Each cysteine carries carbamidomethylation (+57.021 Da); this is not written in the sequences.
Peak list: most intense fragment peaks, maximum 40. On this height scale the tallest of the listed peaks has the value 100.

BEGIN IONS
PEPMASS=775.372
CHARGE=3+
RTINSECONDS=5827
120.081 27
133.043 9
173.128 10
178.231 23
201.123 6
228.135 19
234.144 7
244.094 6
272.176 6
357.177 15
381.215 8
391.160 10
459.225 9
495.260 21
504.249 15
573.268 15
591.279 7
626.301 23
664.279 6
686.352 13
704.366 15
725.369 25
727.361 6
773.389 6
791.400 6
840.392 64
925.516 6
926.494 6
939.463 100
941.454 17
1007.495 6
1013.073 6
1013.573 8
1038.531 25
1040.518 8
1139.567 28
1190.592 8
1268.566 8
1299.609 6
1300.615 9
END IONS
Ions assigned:
ion	m/z
y2	234.144
y3	381.215
y4	495.260
y5	626.301
y6	725.369
y7	840.392
y8	939.463
y9	1038.531
y10	1139.567
y11	1299.609
b2	228.135
b3	357.177
b4	504.249
b5	591.279
b6	704.366
b7	791.400
b5-H2O	573.268
b6-H2O	686.352
b7-H2O	773.389
b9-H2O	1007.495
b11-H2O	1268.566
SI-CO internal	173.128
SI internal	201.123
NE internal	244.094
NEF internal	391.160
imm(F)	120.081
imm(C(cam))	133.043
Candidate sequences:
- INEFSISSFCTVVDVMNFSK - 0.99
Modified residues: only the fixed ones; Bond coverage: 16 of 19; Source protein: Fibromodulin (Fmod, P50608); Taxon: Mus musculus

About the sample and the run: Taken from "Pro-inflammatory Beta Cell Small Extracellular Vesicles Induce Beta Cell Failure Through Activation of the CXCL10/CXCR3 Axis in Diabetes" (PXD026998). In terms of species, the sample is from Mus musculus. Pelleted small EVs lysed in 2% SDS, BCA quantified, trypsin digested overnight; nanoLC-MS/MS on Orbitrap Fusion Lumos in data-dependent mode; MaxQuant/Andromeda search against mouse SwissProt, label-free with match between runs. Sample conditions: strain: MIN6; material: small extracellular vesicles from beta cells; treatment: pro-inflammatory cytokines. The peptides come from proteins digested with trypsin. Instrument: Orbitrap Fusion Lumos, HCD.